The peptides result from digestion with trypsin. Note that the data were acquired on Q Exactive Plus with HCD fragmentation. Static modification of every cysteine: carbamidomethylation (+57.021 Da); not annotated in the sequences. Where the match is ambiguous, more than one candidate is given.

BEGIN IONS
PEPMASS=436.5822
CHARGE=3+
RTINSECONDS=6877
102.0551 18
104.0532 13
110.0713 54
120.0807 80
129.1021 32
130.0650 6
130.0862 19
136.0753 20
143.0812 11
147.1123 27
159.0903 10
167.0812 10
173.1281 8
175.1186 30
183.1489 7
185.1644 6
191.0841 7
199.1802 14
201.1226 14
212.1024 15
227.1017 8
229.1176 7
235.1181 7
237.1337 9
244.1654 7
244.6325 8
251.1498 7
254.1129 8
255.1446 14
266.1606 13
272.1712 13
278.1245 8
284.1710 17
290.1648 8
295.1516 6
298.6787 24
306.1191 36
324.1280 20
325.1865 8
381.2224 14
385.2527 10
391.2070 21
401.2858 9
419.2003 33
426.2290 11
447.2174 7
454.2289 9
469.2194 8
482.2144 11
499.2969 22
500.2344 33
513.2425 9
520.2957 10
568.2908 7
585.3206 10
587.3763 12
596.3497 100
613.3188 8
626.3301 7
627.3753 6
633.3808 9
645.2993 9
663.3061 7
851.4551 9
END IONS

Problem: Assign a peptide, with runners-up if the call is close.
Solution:
#1 PSSLDLVPNLPR (confidence 99%)

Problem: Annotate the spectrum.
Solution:
- 175.1186: y1
- 272.1712: y2
- 385.2527: y3
- 499.2969: y4
- 596.3497: y5
- 298.6787: y5²⁺
- 500.2344: b5
- 613.3188: b6
- 255.1446: y2-NH3
- 290.1648: y5-NH3²⁺
- 167.0812: b2-H2O
- 254.1129: b3-H2O
- 585.3206: a6
- 325.1865: PNL internal

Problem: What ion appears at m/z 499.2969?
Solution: Ion: y4. m/z: 499.2969. Corresponds to the last 4 residues (NLPR), charge 1+.

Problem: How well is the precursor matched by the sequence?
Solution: theoretical_mz=436.5821; error=+0.2 ppm.

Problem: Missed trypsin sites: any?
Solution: None.